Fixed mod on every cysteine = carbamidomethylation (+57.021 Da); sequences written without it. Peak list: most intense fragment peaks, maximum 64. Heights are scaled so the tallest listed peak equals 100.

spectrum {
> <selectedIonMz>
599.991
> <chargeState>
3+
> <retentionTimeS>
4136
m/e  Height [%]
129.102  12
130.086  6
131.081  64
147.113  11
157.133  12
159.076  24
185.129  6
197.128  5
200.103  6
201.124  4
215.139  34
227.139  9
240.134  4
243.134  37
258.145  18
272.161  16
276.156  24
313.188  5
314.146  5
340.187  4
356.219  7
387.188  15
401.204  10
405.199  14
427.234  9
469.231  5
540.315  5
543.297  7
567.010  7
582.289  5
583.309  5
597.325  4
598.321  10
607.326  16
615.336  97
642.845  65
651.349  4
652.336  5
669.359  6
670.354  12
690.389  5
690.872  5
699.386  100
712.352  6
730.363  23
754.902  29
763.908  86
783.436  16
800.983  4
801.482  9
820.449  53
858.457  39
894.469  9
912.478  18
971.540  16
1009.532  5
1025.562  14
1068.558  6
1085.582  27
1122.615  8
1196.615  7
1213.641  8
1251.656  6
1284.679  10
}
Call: SALELAQNIKDPIEEK
Certainty: confident, 99%
PTMs: none
Elemental formula: C78H132N20O28
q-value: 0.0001
From protein: Protein FLUORESCENT IN BLUE LIGHT, chloroplastic (KIW84_045689, A0A9D5AX20)
Residues: 212-227
Protein's organism: Pisum sativum
Residues the ladder does not order: S1-A2, P12-I13
Assigned peaks: {"y1-H2O": 129.102, "y1-NH3": 130.086, "a2": 131.081, "y1": 147.113, "internal-AL-CO": 157.133, "b2": 159.076, "internal-AL": 185.129, "internal-AQ": 200.103, "internal-LE-CO": 215.139, "internal-LE": 243.134, "y2-H2O": 258.145, "b3": 272.161, "y2": 276.156, "internal-LAQ": 313.188, "internal-AQN": 314.146, "internal-PIE": 340.187, "internal-LEL": 356.219, "y3-H2O": 387.188, "b4": 401.204, "y3": 405.199, "internal-PIEE": 469.231, "y9++": 543.297, "y5-H2O": 597.325, "y10-H2O++": 598.321, "y10++": 607.326, "y5": 615.336, "y11++": 642.845, "y12-NH3++": 690.872, "y12++": 699.386, "y6-H2O": 712.352, "y6": 730.363, "y13-H2O++": 754.902, "y13++": 763.908, "y14++": 820.449, "y7": 858.457, "y8": 971.540, "y9-NH3": 1068.558, "y9": 1085.582, "y10-NH3": 1196.615, "y10": 1213.641, "y11": 1284.679}

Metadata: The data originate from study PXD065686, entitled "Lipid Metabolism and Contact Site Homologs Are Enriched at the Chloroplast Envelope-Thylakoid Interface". organism=Lathyrus oleraceus. Sample details: material: chloroplast membrane fraction; extract: sucrose gradient membrane fraction, in-gel tryptic digest. Digestion of the proteins employed trypsin. The mass spectrometer was Orbitrap Eclipse.